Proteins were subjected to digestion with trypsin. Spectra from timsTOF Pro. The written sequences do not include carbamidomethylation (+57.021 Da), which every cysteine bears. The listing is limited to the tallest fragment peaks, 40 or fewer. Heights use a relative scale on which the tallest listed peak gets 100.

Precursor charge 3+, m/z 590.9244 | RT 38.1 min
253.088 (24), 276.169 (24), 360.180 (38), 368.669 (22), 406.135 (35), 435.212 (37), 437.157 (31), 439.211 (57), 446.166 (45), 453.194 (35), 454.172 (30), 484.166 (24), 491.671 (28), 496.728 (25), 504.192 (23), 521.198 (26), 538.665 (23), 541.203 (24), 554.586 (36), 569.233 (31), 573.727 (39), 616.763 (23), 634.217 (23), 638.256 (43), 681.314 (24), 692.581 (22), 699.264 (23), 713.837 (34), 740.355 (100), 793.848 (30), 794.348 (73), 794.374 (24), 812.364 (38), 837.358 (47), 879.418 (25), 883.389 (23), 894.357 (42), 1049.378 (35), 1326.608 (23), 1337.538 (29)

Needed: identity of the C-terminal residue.
K, lysine.

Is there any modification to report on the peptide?
No, there is none to report.

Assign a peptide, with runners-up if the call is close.
PSCTGYIDHDISMFK [very high]

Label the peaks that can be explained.
y2-H2O 276.169, int SCTG 406.135, y7++ 439.211, b4 446.166, y8++ 496.728, b10++ 573.727, y12++ 713.837, y6 740.355, y13++ 793.848, y14++ 837.358, b8 894.357

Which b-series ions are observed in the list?
b4, b8 and b10.

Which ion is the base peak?
The annotation at m/z 740.355 is y6, which stands for the last 6 residues (DISMFK), charge 1+.

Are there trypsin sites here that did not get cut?
None.